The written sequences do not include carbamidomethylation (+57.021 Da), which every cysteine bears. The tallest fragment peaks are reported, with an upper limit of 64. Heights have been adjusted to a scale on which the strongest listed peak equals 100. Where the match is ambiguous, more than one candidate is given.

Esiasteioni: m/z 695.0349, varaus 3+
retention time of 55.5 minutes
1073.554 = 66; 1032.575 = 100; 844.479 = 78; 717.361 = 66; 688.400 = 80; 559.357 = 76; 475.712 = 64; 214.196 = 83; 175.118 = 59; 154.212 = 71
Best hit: GPLGHLQNYASTGVEIGTIR
Probability: 90%
PTMs: none
Molecular formula: C91H147N27O29
Cleavages seen: 5 of 19
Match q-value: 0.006
Protein: O-methyltransferase C-terminal domain-containing protein (ASPBRDRAFT_47586, A0A1L9U783)
Location: 68-87
Observed mass: 2082.083 Da
Stretches of unproven order: G1-A10, S11-T12, G13-V14, I16-I19
Fragment assignments: 175.118 (y1); 559.357 (y5); 688.400 (y6); 844.479 (y8); 1032.575 (y10)

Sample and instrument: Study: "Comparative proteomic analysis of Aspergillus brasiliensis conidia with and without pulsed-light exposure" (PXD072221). Source organism: Aspergillus brasiliensis CBS 101740. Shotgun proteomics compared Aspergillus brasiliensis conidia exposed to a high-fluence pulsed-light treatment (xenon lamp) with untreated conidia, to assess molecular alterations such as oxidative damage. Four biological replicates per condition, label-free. Conditions of this sample: strain: CBS 101740; material: conidia; treatment: pulsed light; dose: 1.24 J/cm2. Cleaved with trypsin. For these measurements the instrument was Q Exactive HF.